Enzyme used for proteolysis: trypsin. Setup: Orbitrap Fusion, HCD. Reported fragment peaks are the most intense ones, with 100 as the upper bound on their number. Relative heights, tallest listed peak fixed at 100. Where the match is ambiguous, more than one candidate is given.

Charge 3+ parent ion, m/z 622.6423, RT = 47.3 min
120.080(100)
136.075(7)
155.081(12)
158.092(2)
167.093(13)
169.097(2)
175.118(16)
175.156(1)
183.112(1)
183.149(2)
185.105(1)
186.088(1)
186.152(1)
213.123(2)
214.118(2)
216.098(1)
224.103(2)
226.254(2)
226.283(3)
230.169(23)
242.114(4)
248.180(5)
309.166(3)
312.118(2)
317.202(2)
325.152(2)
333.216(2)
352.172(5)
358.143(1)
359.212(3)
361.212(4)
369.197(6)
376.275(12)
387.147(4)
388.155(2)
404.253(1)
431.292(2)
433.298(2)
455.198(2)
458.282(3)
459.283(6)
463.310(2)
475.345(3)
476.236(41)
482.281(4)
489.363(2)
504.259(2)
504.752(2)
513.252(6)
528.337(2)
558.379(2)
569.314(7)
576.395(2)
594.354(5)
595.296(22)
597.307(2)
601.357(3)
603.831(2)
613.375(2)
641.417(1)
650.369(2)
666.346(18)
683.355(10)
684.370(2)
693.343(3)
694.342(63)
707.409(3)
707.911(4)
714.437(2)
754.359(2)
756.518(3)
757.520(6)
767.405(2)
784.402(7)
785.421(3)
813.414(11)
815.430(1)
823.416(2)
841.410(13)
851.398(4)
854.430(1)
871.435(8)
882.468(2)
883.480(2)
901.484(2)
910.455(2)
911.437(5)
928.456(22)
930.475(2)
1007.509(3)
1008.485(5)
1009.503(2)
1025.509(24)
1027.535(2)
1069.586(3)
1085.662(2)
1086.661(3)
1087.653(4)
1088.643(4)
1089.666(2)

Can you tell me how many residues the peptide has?
It has 14 residues.

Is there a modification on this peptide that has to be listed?
Yes, the peptide is modified: a TMT 6/10/11-plex tag on the N-terminus and carbamidomethylation on H13.

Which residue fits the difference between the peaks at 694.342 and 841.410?
Peak-to-peak difference 147.068; matches phenylalanine (F), residue mass 147.068.

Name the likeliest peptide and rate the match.
[+229.1629]-MDFAFPGSTNSLH[+57.0215]R, 90%

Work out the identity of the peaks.
| m/z | ion |
|---|---|
| 120.080 | Imm-F |
| 155.081 | int. PG |
| 158.092 | y1-NH3 |
| 175.118 | y1 |
| 185.105 | y2^2 |
| 216.098 | int. TN |
| 224.103 | int. PGS-H2O |
| 230.169 | whole tag |
| 242.114 | int. PGS |
| 333.216 | a1 |
| 352.172 | y2-NH3 |
| 361.212 | b1 |
| 369.197 | y2 |
| 476.236 | b2 |
| 482.281 | y3 |
| 569.314 | y4 |
| 666.346 | a4 |
| 683.355 | y5 |
| 694.342 | b4 |
| 784.402 | y6 |
| 813.414 | a5 |
| 841.410 | b5 |
| 871.435 | y7 |
| 911.437 | y8-NH3 |
| 928.456 | y8 |
| 1008.485 | y9-NH3 |
| 1025.509 | y9 |

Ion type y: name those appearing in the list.
y1, y2, y3, y4, y5, y6, y7, y8 and y9.

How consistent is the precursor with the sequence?
The theoretical value, m/z 622.6437, yields a relative error of -2.3 ppm.